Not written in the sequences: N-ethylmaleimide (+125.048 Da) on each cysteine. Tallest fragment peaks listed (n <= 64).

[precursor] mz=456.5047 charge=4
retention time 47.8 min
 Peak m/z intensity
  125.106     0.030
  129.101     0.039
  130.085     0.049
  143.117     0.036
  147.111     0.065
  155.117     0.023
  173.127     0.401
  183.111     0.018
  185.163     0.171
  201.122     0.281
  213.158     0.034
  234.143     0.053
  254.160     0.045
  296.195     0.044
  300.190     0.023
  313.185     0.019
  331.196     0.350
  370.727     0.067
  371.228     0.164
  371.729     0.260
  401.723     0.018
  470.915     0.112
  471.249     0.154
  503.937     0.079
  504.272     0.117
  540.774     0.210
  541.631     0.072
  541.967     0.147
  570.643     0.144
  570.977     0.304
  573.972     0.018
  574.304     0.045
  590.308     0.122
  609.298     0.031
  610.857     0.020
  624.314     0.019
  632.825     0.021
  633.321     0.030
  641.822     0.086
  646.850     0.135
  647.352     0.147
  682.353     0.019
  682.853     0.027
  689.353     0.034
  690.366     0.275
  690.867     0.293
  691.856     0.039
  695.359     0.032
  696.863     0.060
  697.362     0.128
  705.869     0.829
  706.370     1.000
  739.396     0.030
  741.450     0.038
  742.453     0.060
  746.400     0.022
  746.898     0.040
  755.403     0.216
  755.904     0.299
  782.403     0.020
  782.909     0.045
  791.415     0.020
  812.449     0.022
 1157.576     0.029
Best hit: LSLVPRPEEISRDPSK
Confidence in the match: 99%
Mods: none; Theoretical neutral mass: 1821.9949 Da; Precursor mass error: -2.8 ppm; Cleavages seen: 10 of 15; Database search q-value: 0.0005; Observed mass: 1821.990 Da
Fragment annotation:
147.111  y1
234.143  y2
331.196  y3
689.353  y6
401.723  y7 2+
1157.576  y10
705.869  y12 2+
470.915  y12 3+
755.403  y13 2+
503.937  y13 3+
541.631  y14 3+
570.643  y15 3+
201.122  b2
129.101  y1-H2O
130.085  y1-NH3
313.185  y3-H2O
696.863  y12-H2O 2+
697.362  y12-NH3 2+
746.400  y13-H2O 2+
183.111  b2-H2O
296.195  b3-H2O
173.127  a2
300.190  internal-SLV
609.298  internal-PRPEE
471.249  y12 3+ M+1
504.272  y13 3+ M+1
706.370  y12 2+ M+1
746.898  y13-H2O 2+ M+1
755.904  y13 2+ M+1

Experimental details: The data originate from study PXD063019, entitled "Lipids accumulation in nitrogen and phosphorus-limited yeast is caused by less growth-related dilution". The study covers Yarrowia lipolytica and Rhodotorula toruloides. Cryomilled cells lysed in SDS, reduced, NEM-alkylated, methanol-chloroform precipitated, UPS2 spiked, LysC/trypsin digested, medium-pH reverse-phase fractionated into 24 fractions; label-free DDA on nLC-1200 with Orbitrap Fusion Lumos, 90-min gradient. Experimental condition: strain: IFO0880; material: cells; method: label-free data-dependent acquisition, Orbitrap Fusion Lumos. Protease for the digest: trypsin. MS2 fragmentation method: HCD.